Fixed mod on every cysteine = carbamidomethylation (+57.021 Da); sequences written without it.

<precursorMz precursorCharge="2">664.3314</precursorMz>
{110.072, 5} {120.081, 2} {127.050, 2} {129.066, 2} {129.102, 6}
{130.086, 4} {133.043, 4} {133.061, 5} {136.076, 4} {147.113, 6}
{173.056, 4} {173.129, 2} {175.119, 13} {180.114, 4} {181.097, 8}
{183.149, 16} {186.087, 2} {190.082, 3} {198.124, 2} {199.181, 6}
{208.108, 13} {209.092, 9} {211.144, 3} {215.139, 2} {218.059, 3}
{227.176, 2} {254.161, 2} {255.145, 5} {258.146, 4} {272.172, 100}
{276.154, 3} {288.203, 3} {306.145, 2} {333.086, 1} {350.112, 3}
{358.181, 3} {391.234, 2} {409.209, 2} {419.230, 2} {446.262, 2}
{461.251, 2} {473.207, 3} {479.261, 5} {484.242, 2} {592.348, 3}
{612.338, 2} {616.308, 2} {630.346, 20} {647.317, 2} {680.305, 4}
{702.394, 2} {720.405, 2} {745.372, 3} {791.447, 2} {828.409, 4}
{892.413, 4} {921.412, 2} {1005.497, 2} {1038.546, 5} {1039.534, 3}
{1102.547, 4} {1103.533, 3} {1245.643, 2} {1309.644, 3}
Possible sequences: {"QPPIM(ox)DPSGLEK": "high"}
PTMs: oxidation on M5
Elemental formula: C57H94N14O20S
Monoisotopic mass: 1326.6490 Da
Intensity explained: 32%
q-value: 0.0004
Precursor neutral mass: 1326.648 Da
Order not shown by the fragments: Q1-P2, P7-S8, G9-L10
Fragment annotation:
- y1 +K, 147.113
- y2 +E, 276.154
- y4 +GL, 446.262
- y6 +PS, 630.346
- y7 +D, 745.372
- y8 +M(ox), 892.413
- y9 +I, 1005.497
- y10 +P, 1102.547
- y1-H2O, 129.102
- y1-NH3, 130.086
- y2-H2O, 258.146
- y6-H2O, 612.338
- y8-CH4SO, 828.409
- y10-CH4SO, 1038.546
- b2-H2O, 208.108
- b2-NH3, 209.092
- b3-NH3, 306.145
- b4-NH3, 419.230
- b6-H2O, 680.305
- b9-H2O, 921.412
- a2, 198.124
- internal PIM(ox), 358.181
- internal PIM(ox)D, 473.207
- internal PSGLE, 484.242

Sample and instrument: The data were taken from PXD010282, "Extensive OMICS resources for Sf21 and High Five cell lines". The study covers Spodoptera frugiperda and Trichoplusia ni. Sample details: strain: Sf21; material: cells; extract: tryptic peptides, high pH reversed-phase prefractionated; method: MaxQuant Andromeda peak list, HCD FTMS. Protease for the digest: trypsin. Fragments with a clear isotope pattern were recalculated as singly charged ions.